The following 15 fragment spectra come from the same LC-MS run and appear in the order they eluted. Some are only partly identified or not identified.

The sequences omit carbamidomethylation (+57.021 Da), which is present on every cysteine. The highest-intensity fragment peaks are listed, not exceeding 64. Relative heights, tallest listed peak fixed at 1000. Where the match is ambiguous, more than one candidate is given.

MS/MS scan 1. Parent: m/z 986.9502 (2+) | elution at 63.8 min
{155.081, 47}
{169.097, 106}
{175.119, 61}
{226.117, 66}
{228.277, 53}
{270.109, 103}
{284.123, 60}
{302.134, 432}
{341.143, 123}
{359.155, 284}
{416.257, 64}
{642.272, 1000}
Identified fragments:
302.134 → y3 +PAD
359.155 → y4 +G
642.272 → y7 +PAD
284.123 → y3-H2O
341.143 → y4-H2O
155.081 → GP internal
169.097 → PA internal
226.117 → QP internal
270.109 → GPD internal
Interpretation: LAYQNTGPDTAAQPADGPAD (0.60); other (0.40)

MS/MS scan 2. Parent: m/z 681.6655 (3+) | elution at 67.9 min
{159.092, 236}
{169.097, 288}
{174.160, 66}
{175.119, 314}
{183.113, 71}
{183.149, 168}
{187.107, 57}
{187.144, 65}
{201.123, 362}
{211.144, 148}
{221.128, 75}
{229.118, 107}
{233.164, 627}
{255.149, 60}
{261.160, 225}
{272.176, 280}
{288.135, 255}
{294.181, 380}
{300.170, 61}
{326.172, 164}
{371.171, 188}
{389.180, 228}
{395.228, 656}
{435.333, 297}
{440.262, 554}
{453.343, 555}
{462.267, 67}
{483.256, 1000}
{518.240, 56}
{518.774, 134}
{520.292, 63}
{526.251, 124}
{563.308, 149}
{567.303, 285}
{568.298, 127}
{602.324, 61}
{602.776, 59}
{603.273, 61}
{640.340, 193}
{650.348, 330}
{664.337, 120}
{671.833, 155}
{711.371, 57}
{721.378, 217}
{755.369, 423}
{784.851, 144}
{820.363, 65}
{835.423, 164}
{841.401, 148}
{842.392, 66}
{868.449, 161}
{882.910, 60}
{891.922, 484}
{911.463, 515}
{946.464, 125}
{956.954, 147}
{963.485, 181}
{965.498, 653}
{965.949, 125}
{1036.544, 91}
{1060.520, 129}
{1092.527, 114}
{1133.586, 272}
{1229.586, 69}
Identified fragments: no assignments
Interpretation: unidentified
Seems to contain ions of: EVPAPLDAEPPAR, 2+, precursor 681.36. Ions: y1 175.119, b2 229.118, b3 326.172, y4 440.262, y6 640.340, y7 755.369, y8 868.449, y9 965.498, y10 1036.544

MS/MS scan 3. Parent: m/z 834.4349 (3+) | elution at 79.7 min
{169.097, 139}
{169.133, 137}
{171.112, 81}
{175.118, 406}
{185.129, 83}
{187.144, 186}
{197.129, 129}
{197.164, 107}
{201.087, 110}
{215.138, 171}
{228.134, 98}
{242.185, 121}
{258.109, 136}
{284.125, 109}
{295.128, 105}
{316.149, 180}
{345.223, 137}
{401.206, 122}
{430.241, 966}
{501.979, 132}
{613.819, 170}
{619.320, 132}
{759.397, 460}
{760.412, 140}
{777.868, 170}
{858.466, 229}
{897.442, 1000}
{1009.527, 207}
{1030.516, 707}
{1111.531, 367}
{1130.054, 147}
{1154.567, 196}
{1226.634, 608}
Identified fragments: no assignments
Interpretation: unassigned

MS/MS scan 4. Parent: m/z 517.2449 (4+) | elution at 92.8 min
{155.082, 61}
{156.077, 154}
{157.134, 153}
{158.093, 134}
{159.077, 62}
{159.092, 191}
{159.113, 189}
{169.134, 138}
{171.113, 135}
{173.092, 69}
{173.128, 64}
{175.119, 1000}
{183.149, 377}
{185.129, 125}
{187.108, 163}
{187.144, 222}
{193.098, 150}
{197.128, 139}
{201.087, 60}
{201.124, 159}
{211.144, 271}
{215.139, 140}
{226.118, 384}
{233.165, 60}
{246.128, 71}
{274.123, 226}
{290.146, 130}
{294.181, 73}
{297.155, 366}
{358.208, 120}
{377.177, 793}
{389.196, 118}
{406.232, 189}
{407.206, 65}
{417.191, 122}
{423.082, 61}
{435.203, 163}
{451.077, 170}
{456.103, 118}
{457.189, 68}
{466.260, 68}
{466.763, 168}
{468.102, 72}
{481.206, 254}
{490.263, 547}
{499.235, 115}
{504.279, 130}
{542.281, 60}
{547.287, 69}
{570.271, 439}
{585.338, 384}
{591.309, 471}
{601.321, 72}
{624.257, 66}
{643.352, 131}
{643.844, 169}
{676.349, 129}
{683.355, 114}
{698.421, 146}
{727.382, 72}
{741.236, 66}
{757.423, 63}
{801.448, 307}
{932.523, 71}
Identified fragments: no assignments
Interpretation: unassigned

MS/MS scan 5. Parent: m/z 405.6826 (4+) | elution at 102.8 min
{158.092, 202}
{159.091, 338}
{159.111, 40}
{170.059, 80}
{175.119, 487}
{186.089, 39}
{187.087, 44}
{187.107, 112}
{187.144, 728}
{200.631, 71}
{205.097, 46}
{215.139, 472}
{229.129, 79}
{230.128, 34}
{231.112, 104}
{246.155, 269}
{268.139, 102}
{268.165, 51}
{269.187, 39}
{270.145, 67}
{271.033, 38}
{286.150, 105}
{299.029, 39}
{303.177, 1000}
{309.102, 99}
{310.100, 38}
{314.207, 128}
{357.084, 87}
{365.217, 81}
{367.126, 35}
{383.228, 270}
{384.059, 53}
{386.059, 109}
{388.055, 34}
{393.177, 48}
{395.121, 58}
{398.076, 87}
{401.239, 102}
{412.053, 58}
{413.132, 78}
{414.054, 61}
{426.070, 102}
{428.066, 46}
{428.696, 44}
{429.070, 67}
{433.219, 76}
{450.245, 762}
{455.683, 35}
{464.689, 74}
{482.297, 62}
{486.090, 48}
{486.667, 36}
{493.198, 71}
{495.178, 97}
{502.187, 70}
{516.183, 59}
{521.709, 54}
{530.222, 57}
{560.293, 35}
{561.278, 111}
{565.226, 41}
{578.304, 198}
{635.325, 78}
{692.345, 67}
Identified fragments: no assignments
Interpretation: unidentified

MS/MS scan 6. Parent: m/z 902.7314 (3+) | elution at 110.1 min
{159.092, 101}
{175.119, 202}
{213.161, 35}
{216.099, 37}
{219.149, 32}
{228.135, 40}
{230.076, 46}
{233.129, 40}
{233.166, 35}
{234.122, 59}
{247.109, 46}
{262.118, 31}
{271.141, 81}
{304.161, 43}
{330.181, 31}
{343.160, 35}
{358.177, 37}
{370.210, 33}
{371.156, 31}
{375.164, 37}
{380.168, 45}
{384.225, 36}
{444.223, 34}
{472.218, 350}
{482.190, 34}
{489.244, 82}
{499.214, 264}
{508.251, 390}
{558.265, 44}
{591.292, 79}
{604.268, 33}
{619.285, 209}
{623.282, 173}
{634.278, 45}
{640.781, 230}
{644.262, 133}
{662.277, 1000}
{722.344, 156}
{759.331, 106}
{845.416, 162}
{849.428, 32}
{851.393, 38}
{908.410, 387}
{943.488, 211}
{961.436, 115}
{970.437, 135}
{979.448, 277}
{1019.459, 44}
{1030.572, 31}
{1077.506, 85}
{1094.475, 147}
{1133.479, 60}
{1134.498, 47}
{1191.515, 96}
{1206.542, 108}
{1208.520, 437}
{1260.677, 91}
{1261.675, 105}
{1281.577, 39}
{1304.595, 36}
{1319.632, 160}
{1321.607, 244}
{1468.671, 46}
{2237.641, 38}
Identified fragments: no assignments
Interpretation: no confident match
Seems to contain ions of: VLNGVLETMGLADEGQR, 2+, precursor 901.46. Ions: y1 175.119, b2 213.161, b4 384.225, y4 489.244, y5 604.268, y8 845.416, y10 1077.506, y11 1206.542, y12 1319.632

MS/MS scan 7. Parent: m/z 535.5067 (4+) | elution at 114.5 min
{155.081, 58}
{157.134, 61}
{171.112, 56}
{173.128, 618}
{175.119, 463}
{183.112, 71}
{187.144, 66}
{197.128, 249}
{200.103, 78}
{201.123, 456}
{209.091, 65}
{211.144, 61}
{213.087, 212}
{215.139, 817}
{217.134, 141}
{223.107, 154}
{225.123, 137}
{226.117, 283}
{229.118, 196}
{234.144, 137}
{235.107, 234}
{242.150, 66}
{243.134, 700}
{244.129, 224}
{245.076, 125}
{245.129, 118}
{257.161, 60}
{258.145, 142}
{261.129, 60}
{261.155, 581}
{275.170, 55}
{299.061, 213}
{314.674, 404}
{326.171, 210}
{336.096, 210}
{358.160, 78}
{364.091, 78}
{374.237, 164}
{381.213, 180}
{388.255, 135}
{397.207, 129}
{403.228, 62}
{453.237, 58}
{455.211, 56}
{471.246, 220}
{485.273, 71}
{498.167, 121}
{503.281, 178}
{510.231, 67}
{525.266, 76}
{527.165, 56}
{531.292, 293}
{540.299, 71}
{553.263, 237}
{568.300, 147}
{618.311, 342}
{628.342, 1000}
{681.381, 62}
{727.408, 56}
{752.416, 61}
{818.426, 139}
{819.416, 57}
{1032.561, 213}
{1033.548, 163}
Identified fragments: no assignments
Interpretation: unassigned

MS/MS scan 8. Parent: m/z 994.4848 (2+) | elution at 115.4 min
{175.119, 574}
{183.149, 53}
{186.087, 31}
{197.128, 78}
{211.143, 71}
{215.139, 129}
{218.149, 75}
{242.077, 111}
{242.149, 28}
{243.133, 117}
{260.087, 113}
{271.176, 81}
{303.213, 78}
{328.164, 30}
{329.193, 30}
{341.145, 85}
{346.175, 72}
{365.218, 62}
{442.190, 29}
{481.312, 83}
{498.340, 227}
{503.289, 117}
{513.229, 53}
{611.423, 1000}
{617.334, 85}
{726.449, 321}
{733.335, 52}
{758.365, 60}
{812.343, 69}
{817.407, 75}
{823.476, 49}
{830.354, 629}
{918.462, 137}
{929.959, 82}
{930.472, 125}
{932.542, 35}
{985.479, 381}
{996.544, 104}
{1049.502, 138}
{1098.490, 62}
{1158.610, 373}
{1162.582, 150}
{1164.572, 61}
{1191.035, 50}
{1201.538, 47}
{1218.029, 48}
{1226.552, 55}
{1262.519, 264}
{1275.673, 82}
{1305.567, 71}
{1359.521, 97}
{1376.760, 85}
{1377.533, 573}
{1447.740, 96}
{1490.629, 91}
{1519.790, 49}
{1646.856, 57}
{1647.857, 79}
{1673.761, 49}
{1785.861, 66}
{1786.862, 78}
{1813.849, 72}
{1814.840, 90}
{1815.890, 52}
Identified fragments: no assignments
Interpretation: none found

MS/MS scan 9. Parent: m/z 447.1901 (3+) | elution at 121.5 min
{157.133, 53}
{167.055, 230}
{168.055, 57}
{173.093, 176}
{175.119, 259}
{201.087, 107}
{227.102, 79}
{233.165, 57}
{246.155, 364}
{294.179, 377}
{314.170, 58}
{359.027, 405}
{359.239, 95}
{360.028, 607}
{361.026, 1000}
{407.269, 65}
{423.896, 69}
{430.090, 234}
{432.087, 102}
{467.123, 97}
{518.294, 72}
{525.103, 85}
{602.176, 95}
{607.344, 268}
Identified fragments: no assignments
Interpretation: no reliable match

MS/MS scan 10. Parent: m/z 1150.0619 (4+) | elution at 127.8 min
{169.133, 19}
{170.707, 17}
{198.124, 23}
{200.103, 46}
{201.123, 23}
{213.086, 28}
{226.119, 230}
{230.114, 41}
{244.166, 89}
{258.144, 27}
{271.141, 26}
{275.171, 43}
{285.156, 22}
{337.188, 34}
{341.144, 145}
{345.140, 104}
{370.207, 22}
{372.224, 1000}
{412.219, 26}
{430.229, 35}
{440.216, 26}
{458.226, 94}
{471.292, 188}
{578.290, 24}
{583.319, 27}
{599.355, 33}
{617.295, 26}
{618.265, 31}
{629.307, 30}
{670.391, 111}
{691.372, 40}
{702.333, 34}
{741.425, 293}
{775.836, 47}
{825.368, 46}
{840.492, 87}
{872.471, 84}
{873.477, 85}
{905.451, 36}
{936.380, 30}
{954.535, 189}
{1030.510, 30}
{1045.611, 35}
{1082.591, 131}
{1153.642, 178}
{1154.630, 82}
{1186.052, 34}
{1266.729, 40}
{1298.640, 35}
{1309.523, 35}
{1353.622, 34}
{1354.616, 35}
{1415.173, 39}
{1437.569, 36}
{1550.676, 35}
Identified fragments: no assignments
Interpretation: not identified

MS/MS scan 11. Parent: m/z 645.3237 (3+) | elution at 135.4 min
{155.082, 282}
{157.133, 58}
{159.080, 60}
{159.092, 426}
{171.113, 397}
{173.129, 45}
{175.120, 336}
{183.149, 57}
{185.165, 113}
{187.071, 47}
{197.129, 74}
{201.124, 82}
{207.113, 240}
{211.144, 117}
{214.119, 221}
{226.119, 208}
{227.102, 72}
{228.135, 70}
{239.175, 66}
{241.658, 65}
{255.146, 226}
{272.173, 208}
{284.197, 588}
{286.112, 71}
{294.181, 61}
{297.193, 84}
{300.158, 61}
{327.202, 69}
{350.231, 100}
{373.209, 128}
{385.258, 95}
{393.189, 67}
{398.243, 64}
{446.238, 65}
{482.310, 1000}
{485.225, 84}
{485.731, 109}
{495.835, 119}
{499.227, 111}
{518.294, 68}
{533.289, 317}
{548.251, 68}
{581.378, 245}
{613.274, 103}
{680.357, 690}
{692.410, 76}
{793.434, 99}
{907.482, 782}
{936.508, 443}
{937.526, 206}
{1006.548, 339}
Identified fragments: no assignments
Interpretation: unidentified

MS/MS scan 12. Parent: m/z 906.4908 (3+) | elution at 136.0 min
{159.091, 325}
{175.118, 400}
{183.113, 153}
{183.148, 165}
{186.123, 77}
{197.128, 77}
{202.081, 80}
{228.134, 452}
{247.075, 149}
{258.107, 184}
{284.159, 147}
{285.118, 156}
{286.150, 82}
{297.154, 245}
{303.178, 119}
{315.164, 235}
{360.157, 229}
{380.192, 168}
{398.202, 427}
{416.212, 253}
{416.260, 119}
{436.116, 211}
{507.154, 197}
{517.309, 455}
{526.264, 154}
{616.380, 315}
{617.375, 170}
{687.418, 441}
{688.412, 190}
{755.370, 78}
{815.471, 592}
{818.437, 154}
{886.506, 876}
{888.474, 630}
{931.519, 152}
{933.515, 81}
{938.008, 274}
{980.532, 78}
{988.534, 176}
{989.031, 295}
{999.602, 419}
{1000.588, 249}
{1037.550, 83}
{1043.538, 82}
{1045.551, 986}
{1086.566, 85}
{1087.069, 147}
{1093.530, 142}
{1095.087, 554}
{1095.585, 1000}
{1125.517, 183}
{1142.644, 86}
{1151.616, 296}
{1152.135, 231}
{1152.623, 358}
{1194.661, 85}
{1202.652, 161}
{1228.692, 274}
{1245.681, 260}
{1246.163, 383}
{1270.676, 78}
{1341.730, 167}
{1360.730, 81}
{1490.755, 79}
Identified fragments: no assignments
Interpretation: none found

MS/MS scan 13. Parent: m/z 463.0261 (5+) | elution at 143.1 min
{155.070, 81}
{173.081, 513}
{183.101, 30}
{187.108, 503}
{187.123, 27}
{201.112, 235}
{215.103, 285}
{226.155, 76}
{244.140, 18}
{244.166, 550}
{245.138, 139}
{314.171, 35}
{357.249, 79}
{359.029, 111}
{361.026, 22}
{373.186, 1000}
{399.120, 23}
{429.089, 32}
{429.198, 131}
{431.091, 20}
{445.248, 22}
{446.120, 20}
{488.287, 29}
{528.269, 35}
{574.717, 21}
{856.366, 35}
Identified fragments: no assignments
Interpretation: unidentified

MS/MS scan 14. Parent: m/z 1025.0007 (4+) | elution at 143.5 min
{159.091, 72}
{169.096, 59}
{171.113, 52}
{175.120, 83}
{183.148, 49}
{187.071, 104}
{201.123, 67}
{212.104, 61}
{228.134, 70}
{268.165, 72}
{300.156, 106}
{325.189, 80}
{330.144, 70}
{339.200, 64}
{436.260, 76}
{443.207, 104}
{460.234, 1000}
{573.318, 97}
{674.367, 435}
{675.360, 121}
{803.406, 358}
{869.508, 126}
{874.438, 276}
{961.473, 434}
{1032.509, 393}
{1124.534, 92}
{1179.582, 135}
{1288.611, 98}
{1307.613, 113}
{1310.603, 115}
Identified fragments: no assignments
Interpretation: no confident match

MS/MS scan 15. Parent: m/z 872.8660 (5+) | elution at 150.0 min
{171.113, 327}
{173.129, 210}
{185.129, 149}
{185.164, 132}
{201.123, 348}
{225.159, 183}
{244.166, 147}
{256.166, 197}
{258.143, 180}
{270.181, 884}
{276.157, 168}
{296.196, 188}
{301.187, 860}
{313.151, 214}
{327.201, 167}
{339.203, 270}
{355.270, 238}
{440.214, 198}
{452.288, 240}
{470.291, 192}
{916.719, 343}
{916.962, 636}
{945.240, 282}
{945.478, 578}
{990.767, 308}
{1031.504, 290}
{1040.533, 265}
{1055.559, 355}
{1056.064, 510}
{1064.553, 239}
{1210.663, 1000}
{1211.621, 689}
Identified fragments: no assignments
Interpretation: no confident match

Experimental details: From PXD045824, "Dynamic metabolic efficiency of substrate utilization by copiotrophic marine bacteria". Organisms in this study: Alteromonas macleodii and Ruegeria pomeroyi DSS-3. Experimental condition: strain: DSS-3; material: cells; medium: acetate. The proteins underwent trypsin digestion. The instrument was Orbitrap Fusion.